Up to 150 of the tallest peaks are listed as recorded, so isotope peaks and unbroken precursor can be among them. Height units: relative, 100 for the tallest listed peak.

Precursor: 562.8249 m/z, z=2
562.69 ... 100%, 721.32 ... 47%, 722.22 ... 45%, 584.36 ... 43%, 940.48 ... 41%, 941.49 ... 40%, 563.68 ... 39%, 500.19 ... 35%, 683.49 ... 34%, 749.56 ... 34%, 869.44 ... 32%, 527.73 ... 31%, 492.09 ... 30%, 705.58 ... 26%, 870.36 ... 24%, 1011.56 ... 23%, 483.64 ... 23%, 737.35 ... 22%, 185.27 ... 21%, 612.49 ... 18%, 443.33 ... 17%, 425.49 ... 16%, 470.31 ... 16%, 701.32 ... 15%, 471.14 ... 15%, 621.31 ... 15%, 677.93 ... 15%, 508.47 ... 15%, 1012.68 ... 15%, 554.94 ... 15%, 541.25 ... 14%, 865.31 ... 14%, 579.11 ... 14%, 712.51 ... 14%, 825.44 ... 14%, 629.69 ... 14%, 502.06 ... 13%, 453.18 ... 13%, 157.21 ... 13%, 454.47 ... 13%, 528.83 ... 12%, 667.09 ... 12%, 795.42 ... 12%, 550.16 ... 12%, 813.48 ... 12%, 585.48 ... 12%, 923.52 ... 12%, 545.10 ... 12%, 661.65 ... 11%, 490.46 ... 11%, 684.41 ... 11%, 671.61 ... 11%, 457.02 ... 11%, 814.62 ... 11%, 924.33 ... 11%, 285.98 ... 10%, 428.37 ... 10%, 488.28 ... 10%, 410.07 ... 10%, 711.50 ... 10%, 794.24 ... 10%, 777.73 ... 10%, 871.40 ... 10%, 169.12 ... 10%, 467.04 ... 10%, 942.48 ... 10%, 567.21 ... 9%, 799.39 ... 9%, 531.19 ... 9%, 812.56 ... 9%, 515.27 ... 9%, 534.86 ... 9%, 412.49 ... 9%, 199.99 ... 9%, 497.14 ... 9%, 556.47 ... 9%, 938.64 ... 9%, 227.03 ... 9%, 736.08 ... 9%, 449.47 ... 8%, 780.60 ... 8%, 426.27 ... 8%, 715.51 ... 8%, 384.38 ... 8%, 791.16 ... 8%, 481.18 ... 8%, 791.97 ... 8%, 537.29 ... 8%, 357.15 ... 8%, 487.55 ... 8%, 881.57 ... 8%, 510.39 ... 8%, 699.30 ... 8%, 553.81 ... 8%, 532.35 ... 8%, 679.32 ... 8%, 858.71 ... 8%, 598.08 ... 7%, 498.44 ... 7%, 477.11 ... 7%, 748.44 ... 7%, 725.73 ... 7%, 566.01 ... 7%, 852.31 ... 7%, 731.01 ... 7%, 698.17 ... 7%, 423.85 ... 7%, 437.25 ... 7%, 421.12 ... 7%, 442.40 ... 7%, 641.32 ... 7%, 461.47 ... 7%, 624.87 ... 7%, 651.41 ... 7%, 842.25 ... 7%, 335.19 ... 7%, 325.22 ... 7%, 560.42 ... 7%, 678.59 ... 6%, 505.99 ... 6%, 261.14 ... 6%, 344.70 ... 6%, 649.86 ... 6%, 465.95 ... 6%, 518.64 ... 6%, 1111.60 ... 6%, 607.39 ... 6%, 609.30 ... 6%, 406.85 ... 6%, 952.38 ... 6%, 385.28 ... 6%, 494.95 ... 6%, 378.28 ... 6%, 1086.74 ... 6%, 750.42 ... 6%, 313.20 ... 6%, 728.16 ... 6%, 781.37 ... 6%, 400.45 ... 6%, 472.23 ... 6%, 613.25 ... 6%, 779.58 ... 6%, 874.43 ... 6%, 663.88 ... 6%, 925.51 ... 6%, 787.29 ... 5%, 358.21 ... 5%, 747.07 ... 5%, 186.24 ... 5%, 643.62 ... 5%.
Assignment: IAAGEVIQRPA - 99%
Formula: C49H85N15O15
Monoisotopic mass: 1123.6350 Da
Precursor error: +0.3 ppm
Intensity explained: 16%
Backbone bonds with an ion: 6 of 10
Protein match: DNA mismatch repair protein Mlh1 (MLH1, P40692)
Species: Homo sapiens
Precursor neutral mass: 1123.635 Da
Labelled peaks: y5 at 584.36, y9 at 940.48, y6 at 683.49, y8 at 869.44, y10 at 1011.56, b2 at 185.27, y10 iso1 at 1012.68, b6 at 541.25, a2 at 157.21, y5 iso1 at 585.48, y9-NH3 at 923.52, y6 iso1 at 684.41, y2-H2O at 169.12, prec-H2O^2+ at 553.81, y3-H2O at 325.22, b4 at 313.20

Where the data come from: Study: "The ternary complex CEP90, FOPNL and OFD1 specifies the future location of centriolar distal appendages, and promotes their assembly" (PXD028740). The analysed material came from Homo sapiens. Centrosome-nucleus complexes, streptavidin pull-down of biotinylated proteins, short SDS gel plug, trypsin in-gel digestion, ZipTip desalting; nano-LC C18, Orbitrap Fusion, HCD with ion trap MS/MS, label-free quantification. Sample conditions: strain: HEK293 Flp-In T-REx; material: centrosome-nucleus complexes; extract: streptavidin pull-down (BioID). Enzyme used for proteolysis: trypsin. Fragmentation was carried out by CID, with Orbitrap Fusion as the instrument. Fragment masses are of low resolution, good to about 0.5 m/z.